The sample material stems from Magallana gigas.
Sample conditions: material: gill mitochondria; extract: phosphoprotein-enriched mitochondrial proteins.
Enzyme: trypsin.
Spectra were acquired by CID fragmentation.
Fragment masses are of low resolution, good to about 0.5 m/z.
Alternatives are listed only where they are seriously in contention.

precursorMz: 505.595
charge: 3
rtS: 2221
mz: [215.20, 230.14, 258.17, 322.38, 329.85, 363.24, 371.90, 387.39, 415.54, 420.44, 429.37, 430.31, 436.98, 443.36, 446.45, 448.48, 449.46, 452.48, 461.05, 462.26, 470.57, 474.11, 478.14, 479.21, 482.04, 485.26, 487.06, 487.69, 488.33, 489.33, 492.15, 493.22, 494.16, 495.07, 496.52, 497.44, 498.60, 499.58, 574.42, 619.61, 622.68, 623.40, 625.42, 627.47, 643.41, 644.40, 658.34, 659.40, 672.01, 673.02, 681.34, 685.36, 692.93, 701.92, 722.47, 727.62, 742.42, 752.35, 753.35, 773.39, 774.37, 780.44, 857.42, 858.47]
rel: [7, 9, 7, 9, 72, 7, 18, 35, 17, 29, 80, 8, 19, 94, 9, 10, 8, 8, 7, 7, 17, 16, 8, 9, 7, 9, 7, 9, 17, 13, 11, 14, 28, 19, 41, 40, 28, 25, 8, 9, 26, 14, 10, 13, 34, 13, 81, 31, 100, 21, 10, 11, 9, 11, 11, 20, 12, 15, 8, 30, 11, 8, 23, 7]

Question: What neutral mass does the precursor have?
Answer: 1513.763 Da. Working: subtract the proton mass 1.00728 from the m/z, then multiply by 3.

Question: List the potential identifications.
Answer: ATNKVEVDPDAVEK (confident)

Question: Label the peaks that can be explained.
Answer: 672.01: y12^2; 658.34: y6; 429.37: b8^2; 329.85: y6^2; 387.39: y7^2; 643.41: b6; 659.40: y6 iso1; 773.39: y7; 857.42: b8; 436.98: y8^2; 371.90: b7^2; 644.40: b6 iso1; 742.42: b7; 774.37: y7 iso1; 722.47: y13^2; 322.38: b6^2; 858.47: b8 iso1; 482.04: y13^3; 258.17: y2-18